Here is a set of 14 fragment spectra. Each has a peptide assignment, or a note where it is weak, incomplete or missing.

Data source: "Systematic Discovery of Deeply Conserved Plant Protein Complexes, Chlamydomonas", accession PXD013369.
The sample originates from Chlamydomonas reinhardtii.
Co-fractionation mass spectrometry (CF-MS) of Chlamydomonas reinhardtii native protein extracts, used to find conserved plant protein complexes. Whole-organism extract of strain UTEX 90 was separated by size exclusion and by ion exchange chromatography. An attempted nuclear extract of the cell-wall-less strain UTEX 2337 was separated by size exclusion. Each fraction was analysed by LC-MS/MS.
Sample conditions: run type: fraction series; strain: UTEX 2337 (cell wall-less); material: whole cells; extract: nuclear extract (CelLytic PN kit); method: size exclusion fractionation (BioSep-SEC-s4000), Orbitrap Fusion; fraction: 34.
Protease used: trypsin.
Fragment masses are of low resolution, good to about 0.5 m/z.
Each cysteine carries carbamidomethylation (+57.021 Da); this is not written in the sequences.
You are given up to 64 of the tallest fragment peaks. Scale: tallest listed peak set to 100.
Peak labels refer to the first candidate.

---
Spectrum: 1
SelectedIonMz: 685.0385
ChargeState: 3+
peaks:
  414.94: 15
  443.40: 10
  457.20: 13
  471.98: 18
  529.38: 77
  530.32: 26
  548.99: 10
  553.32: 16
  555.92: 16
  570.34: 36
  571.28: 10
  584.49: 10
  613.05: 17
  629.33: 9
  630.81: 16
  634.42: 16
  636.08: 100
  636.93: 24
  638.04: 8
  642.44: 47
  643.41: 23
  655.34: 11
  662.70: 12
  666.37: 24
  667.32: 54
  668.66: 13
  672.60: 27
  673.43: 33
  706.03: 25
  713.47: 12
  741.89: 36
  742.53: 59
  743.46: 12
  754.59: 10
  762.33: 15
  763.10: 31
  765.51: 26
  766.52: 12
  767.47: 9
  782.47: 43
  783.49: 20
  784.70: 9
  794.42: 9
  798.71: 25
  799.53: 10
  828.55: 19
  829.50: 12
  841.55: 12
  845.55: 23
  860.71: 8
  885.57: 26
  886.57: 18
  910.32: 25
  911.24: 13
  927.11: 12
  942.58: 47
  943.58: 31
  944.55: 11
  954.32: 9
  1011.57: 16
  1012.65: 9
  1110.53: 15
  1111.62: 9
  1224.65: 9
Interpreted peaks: 414.94 (y7^2+); 443.40 (y8^2+); 457.20 (b5); 471.98 (y9^2+); 529.38 (y5); 530.32 (y5 isotope); 553.32 (b6-17); 555.92 (b12^2+); 570.34 (b6); 571.28 (b6 isotope); 584.49 (b13^2+); 613.05 (b14^2+); 636.08 (y13^2+); 642.44 (y6); 643.41 (y6 isotope); 666.37 (b7-17); 706.03 (b15^2+); 741.89 (y15^2+); 782.47 (b8); 783.49 (b8 isotope); 798.71 (y16^2+); 828.55 (y7); 829.50 (y7 isotope); 860.71 (b18^2+); 885.57 (y8); 886.57 (y8 isotope); 910.32 (b19^2+); 942.58 (y9); 943.58 (y9 isotope); 1011.57 (b11); 1012.65 (b11 isotope); 1110.53 (b12); 1111.62 (b12 isotope); 1224.65 (b14)
Plausible peptides:
1. DGGNLILVDGGVGGWLPVVSK via the M+1 peak (99%)
Bonds covered: 11 of 20; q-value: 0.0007; Protein match: Uncharacterized protein (CHLRE_10g463370v5, A0A2K3DC16); Order not fixed by the main ion series: D1-L5, L7-V8, D9-G11, P17-V18, S20-K21

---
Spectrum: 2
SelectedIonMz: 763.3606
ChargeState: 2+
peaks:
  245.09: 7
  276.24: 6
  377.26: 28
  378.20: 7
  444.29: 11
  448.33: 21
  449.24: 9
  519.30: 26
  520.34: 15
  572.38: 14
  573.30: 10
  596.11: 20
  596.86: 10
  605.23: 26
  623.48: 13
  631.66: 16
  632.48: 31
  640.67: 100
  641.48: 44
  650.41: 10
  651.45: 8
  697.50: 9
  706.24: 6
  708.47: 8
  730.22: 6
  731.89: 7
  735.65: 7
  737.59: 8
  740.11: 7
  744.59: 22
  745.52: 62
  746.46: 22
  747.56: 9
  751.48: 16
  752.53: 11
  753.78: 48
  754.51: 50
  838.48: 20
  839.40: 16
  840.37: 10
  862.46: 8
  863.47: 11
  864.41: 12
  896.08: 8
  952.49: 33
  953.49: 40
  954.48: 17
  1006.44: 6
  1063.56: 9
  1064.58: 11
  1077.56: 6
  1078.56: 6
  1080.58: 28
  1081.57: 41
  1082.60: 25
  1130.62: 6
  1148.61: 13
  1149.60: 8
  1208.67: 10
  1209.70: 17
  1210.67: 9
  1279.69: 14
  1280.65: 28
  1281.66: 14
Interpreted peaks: 245.09 (b2); 276.24 (y2); 377.26 (y3); 378.20 (y3 isotope); 444.29 (b4); 448.33 (y4); 519.30 (y5); 572.38 (b5); 640.67 (y12^2+); 650.41 (y6); 697.50 (y13^2+); 751.48 (y7); 753.78 (prec-18^2+); 838.48 (y8); 953.49 (y9); 954.48 (y9 isotope); 1006.44 (b9); 1063.56 (y10-18); 1064.58 (y10-17); 1077.56 (b10); 1081.57 (y10); 1082.60 (y10 isotope); 1130.62 (b11-18); 1148.61 (b11); 1149.60 (b11 isotope); 1209.70 (y11); 1210.67 (y11 isotope); 1280.65 (y12); 1281.66 (y12 isotope)
Plausible peptides:
1. MIAQQN(deam)STMAATEK via the M+1 peak (80%)
2. MIAQQ(deam)NSTMAATEK via the M+1 peak (10%)
Protein match: Protein kinase domain-containing protein (CHLRE_17g717100v5, A0A2K3CQ32)

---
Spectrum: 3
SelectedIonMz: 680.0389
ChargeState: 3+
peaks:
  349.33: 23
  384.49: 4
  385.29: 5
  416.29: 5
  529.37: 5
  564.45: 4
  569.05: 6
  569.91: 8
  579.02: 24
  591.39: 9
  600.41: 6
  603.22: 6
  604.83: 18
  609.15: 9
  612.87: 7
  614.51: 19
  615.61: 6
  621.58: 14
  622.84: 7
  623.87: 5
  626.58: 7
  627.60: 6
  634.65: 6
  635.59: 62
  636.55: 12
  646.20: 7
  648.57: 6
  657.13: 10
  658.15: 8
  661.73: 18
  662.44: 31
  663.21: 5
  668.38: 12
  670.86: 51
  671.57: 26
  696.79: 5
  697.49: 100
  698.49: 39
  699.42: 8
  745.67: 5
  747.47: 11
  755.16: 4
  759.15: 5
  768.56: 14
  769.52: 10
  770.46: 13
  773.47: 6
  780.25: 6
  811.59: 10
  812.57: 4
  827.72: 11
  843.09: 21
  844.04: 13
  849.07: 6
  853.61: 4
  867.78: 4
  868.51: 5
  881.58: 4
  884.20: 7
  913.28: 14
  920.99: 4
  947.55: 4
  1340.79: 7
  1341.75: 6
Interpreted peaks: 349.33 (y6^2+); 416.29 (y3); 529.37 (y4); 579.02 (b12^2+); 600.41 (y5); 604.83 (y11-18^2+); 635.59 (b13^2+); 670.86 (b14^2+); 697.49 (y6); 698.49 (y6 isotope); 755.16 (b16^2+); 768.56 (y7); 811.59 (b9 or b17^2+); 827.72 (y15^2+); 881.58 (y8); 884.20 (y16^2+); 1340.79 (b14); 1341.75 (b14 isotope)
Plausible peptides:
1. AGAAIDGRVESELAPALLQR via the M+1 peak (99%)
Bonds covered: 8 of 19; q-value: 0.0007; Order not fixed by the main ion series: A1-A4, D6-E12, L18-R20

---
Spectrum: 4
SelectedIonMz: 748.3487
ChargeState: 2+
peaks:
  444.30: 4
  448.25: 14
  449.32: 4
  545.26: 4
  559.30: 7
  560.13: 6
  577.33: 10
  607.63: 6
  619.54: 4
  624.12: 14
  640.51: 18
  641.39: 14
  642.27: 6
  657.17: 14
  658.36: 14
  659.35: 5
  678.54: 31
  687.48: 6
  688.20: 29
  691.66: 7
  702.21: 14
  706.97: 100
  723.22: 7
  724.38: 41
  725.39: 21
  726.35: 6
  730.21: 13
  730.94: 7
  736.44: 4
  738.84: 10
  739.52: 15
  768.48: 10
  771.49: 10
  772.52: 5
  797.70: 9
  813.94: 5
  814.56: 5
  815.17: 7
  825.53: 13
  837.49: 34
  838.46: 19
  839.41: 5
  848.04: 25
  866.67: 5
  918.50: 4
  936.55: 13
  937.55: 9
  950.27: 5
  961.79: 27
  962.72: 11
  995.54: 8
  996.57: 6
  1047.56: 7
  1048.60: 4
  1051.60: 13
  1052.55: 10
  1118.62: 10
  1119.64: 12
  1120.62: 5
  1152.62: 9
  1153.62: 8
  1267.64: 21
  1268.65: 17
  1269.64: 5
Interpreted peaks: 444.30 (b4); 448.25 (y4); 449.32 (y4 isotope); 577.33 (y5); 724.38 (y6); 725.39 (y6 isotope); 738.84 (prec-18^2+); 771.49 (b7); 772.52 (b7 isotope); 837.49 (y7); 838.46 (y7 isotope); 936.55 (y8); 937.55 (y8 isotope); 1047.56 (b9); 1048.60 (b9 isotope); 1051.60 (y9); 1052.55 (y9 isotope); 1152.62 (y10); 1153.62 (y10 isotope); 1267.64 (y11); 1268.65 (y11 isotope)
Plausible peptides:
1. INDTDVIFEGEDK via the M+1 peak (99%)
Bonds covered: 8 of 12; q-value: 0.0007; Protein match: Uncharacterized protein (CHLRE_02g103550v5, A8I4H4); Order not fixed by the main ion series: I1-N2, G10-K13

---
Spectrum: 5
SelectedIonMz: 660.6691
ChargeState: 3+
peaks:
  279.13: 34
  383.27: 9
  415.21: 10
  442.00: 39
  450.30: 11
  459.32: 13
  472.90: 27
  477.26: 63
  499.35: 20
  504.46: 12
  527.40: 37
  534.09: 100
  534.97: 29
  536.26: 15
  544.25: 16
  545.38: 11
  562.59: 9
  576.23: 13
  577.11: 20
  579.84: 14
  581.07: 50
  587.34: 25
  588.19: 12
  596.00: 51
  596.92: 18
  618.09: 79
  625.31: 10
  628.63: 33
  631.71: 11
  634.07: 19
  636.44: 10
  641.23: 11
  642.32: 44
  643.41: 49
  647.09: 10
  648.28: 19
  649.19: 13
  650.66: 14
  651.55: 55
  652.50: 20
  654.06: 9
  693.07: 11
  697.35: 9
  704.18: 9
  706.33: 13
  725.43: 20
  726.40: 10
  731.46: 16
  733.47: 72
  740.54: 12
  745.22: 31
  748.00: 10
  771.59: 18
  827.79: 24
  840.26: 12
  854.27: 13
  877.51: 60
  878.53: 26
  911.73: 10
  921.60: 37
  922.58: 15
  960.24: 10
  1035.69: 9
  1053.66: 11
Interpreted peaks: 415.21 (b3); 472.90 (b7^2+); 499.35 (y5); 544.25 (b4); 596.00 (y11^2+); 628.63 (y6); 641.23 (b5-18); 642.32 (b5-17); 725.43 (y7); 726.40 (y7 isotope); 740.54 (b12^2+); 854.27 (b15^2+); 911.73 (y16^2+); 921.60 (y9); 922.58 (y9 isotope)
Plausible peptides:
1. REEEDERIPVPEGAVPR via the M+2 peak (99%)
Bonds covered: 10 of 16; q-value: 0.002; Protein match: Pseudouridine synthase I TruA alpha/beta domain-containing protein (CHLRE_09g405150v5, A0A2K3DF61); Order not fixed by the main ion series: D5-E6, P9-V10, G13-V15, P16-R17

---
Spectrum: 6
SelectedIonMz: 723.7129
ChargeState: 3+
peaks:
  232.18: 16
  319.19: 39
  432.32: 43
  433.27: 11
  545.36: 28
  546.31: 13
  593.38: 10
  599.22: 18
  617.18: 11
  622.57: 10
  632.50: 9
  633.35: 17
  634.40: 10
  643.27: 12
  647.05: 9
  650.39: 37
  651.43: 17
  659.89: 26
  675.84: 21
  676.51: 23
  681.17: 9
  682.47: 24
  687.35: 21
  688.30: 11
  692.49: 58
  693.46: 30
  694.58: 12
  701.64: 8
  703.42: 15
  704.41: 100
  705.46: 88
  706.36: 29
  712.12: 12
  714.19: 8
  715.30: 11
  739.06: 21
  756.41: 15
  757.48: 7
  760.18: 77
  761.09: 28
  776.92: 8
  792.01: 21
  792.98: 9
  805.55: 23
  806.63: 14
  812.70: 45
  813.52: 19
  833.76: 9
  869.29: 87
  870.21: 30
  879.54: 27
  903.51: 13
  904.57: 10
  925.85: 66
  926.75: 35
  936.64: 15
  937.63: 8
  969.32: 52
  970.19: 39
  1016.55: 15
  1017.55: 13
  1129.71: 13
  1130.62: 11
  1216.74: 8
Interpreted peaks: 232.18 (y2); 319.19 (y3); 432.32 (y4); 433.27 (y4 isotope); 545.36 (y5); 546.31 (y5 isotope); 599.22 (y10^2+); 617.18 (b13^2+); 633.35 (b7-17); 650.39 (b7); 651.43 (b7 isotope); 675.84 (y12^2+); 682.47 (b14^2+); 692.49 (y6); 693.46 (y6 isotope); 703.42 (b8-18); 704.41 (b8-17); 739.06 (b15^2+); 760.18 (y14^2+); 805.55 (y7); 806.63 (y7 isotope); 812.70 (b16^2+); 869.29 (b17^2+); 925.85 (b18^2+); 936.64 (y8); 937.63 (y8 isotope); 969.32 (b19^2+)
Plausible peptides:
1. GPPNANVAPPGPYMIFLLSGR via the M+1 peak (98%)
Bonds covered: 10 of 20; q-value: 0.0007; Order not fixed by the main ion series: G1-V7, A8-P9, P10-G11, P12-Y13, G20-R21

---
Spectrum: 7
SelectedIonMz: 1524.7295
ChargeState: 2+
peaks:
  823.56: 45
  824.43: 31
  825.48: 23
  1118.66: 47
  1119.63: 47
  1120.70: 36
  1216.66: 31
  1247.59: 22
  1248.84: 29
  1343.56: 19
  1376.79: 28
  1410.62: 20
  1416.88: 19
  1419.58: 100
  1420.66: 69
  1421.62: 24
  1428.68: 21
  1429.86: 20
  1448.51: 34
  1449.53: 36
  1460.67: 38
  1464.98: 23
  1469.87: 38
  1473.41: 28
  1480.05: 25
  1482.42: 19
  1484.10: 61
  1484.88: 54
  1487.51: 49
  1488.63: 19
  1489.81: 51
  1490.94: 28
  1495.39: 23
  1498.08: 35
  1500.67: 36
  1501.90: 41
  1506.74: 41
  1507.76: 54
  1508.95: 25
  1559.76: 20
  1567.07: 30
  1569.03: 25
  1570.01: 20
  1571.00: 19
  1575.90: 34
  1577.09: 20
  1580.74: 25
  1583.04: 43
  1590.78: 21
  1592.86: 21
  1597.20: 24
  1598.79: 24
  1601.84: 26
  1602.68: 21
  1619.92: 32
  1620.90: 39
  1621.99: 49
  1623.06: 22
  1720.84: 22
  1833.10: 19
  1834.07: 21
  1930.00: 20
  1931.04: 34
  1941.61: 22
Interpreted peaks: 823.56 (y6); 824.43 (y6 isotope); 1118.66 (y9); 1247.59 (y10); 1376.79 (y11); 1464.98 (y25-18^2+); 1507.76 (y12); 1508.95 (y12 isotope); 1620.90 (y13); 1621.99 (y13 isotope); 1833.10 (y15); 1834.07 (y15 isotope); 1930.00 (b17)
Plausible peptides:
1. TLCEDGDPLDVLVLMQ(deam)EPVVPMCFLR via the M+1 peak (65%)
2. TLCEDGDPLDVLVLMQEPVVPMCFLR via the M+2 peak (5%)

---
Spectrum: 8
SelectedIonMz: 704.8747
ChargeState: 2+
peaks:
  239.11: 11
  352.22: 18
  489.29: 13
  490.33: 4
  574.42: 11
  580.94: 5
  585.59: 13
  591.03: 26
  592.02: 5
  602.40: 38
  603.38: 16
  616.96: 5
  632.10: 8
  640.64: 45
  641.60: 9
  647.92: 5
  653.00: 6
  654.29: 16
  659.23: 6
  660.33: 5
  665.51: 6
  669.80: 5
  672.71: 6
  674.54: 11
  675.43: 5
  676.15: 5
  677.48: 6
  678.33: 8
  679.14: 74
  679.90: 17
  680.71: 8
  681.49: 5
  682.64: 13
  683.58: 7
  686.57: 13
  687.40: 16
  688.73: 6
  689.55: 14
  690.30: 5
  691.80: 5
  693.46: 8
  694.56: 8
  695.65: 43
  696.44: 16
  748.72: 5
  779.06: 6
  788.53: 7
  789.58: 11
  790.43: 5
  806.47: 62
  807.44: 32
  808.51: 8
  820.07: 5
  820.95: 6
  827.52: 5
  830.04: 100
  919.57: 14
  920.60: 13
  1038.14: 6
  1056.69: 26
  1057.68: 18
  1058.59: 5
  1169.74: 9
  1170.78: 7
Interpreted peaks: 239.11 (b2); 352.22 (b3); 489.29 (b4); 490.33 (b4 isotope); 574.42 (a5 or b9^2+); 585.59 (y9^2+); 602.40 (b5); 603.38 (b5 isotope); 695.65 (prec-18^2+); 788.53 (y6-18); 806.47 (y6); 807.44 (y6 isotope); 919.57 (y7); 1056.69 (y8); 1057.68 (y8 isotope); 1169.74 (y9); 1170.78 (y9 isotope)
Plausible peptides:
1. THIHIPYRENK via the M+1 peak (99%)
Bonds covered: 4 of 10; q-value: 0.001; Order not fixed by the main ion series: T1-H2, P6-K11

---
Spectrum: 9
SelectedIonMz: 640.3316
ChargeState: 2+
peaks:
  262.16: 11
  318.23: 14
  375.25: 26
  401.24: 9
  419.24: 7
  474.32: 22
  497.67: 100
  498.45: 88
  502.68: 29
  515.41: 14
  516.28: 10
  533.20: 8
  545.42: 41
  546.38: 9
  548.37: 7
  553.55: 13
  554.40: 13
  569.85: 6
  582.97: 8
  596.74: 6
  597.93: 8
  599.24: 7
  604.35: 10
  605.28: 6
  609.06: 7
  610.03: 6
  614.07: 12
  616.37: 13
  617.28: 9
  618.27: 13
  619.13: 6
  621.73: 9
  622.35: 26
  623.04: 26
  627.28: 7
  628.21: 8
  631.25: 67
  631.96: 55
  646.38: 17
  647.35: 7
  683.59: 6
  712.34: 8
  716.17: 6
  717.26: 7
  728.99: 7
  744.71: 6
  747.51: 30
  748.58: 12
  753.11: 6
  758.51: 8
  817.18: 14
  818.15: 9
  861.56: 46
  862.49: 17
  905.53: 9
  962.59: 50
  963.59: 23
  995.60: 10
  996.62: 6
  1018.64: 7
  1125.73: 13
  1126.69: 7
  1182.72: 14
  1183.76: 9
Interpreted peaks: 262.16 (y2); 318.23 (b3); 375.25 (y3); 401.24 (b4-18); 419.24 (b4); 474.32 (y4); 515.41 (b5-18); 533.20 (b5); 545.42 (y5); 546.38 (y5 isotope); 554.40 (y10-18^2+); 582.97 (y11-18^2+); 616.37 (b6-18); 631.25 (prec-18^2+); 646.38 (y6); 647.35 (y6 isotope); 717.26 (b7-18); 747.51 (y7); 748.58 (y7 isotope); 861.56 (y8); 862.49 (y8 isotope); 905.53 (b9); 962.59 (y9); 963.59 (y9 isotope); 1018.64 (b10); 1125.73 (y10); 1126.69 (y10 isotope); 1182.72 (y11); 1183.76 (y11 isotope)
Plausible peptides:
1. PGYTNTTAVISR (99%)
Bonds covered: 10 of 11; Protein match: Citrate synthase (CHLRE_03g149100v5, A0A2K3DVJ7); Order not fixed by the main ion series: S11-R12

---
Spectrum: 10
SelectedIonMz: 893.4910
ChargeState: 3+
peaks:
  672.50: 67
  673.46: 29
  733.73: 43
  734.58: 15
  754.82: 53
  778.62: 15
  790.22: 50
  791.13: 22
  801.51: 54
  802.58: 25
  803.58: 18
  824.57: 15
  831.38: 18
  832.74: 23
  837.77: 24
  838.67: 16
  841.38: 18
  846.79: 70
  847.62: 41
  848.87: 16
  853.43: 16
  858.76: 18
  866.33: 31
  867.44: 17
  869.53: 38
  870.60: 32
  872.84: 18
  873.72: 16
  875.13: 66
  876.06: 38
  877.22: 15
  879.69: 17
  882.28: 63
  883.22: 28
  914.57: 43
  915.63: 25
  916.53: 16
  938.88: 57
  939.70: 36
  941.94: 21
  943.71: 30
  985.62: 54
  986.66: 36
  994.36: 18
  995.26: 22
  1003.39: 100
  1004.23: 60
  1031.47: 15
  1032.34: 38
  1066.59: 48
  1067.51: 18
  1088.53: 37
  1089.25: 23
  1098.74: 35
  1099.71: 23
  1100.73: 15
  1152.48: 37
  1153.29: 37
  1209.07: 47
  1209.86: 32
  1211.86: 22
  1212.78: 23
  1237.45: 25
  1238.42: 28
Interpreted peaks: 672.50 (y7); 673.46 (y7 isotope); 733.73 (b13^2+); 790.22 (b14^2+); 801.51 (y8); 802.58 (y8 isotope); 846.79 (b15^2+); 882.28 (b16^2+); 914.57 (y9); 915.63 (y9 isotope); 938.88 (b17^2+); 985.62 (y10); 986.66 (y10 isotope); 1003.39 (b18^2+); 1098.74 (y11); 1099.71 (y11 isotope); 1152.48 (b21^2+); 1211.86 (y12); 1237.45 (b23^2+)
Plausible peptides:
1. EAEAFKPQHLSNILLALEGLQLGGK via the M+2 peak (45%)
2. EAEAFKPQHLSN(deam)ILLALEGLQLGGK via the M+1 peak (45%)

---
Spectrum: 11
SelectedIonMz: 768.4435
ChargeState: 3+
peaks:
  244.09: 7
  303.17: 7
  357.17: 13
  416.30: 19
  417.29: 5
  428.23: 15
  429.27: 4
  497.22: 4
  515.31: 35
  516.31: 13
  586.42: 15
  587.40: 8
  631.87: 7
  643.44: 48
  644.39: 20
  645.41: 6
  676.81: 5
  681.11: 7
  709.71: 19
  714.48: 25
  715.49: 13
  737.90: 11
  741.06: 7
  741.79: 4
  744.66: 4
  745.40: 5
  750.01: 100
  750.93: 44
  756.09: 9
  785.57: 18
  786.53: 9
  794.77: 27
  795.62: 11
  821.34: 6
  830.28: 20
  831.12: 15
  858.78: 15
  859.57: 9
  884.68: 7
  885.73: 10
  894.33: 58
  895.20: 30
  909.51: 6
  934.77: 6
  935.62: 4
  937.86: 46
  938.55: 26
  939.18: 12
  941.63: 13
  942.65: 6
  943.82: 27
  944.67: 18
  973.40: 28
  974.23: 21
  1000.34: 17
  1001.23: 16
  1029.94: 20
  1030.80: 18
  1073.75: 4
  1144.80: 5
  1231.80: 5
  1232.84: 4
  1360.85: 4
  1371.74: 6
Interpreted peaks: 244.09 (b2); 303.17 (y2); 357.17 (b3); 416.30 (y3); 417.29 (y3 isotope); 428.23 (b4); 429.27 (b4 isotope); 515.31 (b5 or y4); 586.42 (y5); 643.44 (y6); 644.39 (y6 isotope); 681.11 (b14^2+); 709.71 (b15^2+); 714.48 (y7); 715.49 (y7 isotope); 750.01 (b16-18^2+); 785.57 (y8); 786.53 (y8 isotope); 794.77 (b17^2+); 830.28 (b18^2+); 858.78 (b19^2+); 884.68 (y9); 894.33 (y19^2+ or b20^2+); 934.77 (b21-18^2+); 937.86 (y20^2+); 941.63 (y10); 942.65 (y10 isotope); 943.82 (b21^2+); 973.40 (y21^2+); 1000.34 (b22^2+); 1029.94 (y22^2+); 1360.85 (b14)
Plausible peptides:
1. DQLASPLPLLAAAVGVAAGAVLQR via the M+2 peak (99%)
Bonds covered: 11 of 23; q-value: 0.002; Protein match: Uncharacterized protein (CHLRE_17g698450v5, A0A2K3CNR2); Order not fixed by the main ion series: D1-Q2, S5-V14, A20-V21, Q23-R24

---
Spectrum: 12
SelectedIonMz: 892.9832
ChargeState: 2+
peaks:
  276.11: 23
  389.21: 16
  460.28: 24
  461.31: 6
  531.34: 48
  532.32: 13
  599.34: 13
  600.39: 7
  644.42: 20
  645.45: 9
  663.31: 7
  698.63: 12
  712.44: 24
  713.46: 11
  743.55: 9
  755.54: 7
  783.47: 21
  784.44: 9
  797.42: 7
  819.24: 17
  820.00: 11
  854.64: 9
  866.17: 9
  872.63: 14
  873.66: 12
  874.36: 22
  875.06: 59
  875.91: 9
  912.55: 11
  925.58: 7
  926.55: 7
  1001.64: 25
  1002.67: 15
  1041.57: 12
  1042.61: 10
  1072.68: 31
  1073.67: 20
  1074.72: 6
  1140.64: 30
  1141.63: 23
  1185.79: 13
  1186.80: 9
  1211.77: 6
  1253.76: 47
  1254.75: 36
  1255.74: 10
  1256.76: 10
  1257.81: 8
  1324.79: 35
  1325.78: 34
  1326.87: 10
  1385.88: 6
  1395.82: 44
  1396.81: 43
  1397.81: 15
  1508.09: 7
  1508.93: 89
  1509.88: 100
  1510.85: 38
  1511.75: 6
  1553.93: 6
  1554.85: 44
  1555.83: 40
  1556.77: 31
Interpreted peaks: 276.11 (y2); 389.21 (y3); 460.28 (y4); 461.31 (y4 isotope); 531.34 (y5); 532.32 (y5 isotope); 599.34 (b6); 600.39 (b6 isotope); 644.42 (y6); 645.45 (y6 isotope); 712.44 (b7); 713.46 (b7 isotope); 743.55 (y7); 755.54 (a8); 783.47 (b8); 784.44 (b8 isotope); 819.24 (b16^2+); 854.64 (y8-18); 872.63 (y8); 912.55 (b9); 1001.64 (y9); 1002.67 (y9 isotope); 1041.57 (b10); 1042.61 (b10 isotope); 1072.68 (y10); 1073.67 (y10 isotope); 1140.64 (b11); 1141.63 (b11 isotope); 1185.79 (y11); 1186.80 (y11 isotope); 1253.76 (b12); 1254.75 (b12 isotope); 1256.76 (y12); 1257.81 (y12 isotope); 1324.79 (b13); 1325.78 (b13 isotope); 1385.88 (y13); 1395.82 (b14); 1396.81 (b14 isotope); 1508.93 (b15); 1509.88 (b15 isotope)
Plausible peptides:
1. ALDVEALAEEVLAALKE via the M+1 peak (99%)
Bonds covered: 13 of 16; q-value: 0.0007; Protein match: Selenoprotein H (CHLRE_02g120301v5, A0A2K3E3M3); Order not fixed by the main ion series: A1-V4

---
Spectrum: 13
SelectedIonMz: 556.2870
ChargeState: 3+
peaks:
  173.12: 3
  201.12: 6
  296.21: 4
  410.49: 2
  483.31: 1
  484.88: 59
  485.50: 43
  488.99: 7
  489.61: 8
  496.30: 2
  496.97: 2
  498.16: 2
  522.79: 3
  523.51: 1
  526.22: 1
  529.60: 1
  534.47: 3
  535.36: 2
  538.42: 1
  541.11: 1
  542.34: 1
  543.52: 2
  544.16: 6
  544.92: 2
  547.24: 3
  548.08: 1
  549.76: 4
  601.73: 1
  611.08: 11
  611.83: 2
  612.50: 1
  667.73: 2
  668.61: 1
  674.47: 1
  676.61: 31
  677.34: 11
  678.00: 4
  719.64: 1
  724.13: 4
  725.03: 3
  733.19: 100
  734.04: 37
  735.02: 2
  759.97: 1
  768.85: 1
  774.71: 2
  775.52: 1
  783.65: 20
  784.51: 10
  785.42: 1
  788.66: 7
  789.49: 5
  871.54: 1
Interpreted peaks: 173.12 (a2); 201.12 (b2); 296.21 (b3-18); 522.79 (y14^3+); 549.76 (prec-18^3+); 611.08 (y11^2+); 676.61 (y12^2+); 733.19 (y13^2+); 783.65 (y14^2+)
Plausible peptides:
1. VTIMNDGDSDKLTKK via the M+2 peak (99%)
Bonds covered: 4 of 14; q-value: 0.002; Order not fixed by the main ion series: N5-K15

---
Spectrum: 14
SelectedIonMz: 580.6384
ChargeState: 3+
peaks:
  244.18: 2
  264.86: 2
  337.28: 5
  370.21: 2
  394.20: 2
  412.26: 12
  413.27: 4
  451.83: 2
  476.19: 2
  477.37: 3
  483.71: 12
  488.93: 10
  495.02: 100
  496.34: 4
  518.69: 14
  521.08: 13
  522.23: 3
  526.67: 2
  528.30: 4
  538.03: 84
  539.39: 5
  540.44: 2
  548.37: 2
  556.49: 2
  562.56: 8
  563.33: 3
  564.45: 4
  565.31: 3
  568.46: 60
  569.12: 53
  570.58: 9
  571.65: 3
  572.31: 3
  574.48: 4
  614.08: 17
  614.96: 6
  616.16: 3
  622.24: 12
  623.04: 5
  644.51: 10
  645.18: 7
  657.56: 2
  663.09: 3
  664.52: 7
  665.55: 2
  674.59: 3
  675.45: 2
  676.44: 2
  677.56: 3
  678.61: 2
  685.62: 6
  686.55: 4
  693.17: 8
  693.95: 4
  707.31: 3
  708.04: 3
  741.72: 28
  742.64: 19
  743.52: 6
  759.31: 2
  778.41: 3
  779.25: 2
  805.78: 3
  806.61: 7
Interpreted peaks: 412.26 (b5); 413.27 (b5 isotope); 477.37 (y8^2+); 495.02 (y14^3+); 518.69 (y15^3+); 521.08 (y9^2+); 528.30 (y4); 570.58 (y10^2+); 614.08 (y11^2+); 664.52 (y12^2+); 693.17 (y13^2+); 741.72 (y14^2+)
Plausible peptides:
1. EGAPGTSVSVNPDKPRK via the M+1 peak (99%)
Bonds covered: 9 of 16; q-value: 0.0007; Protein match: Selenoprotein H (CHLRE_02g120301v5, A0A2K3E3M3); Order not fixed by the main ion series: E1-G2, V10-D13, K14-K17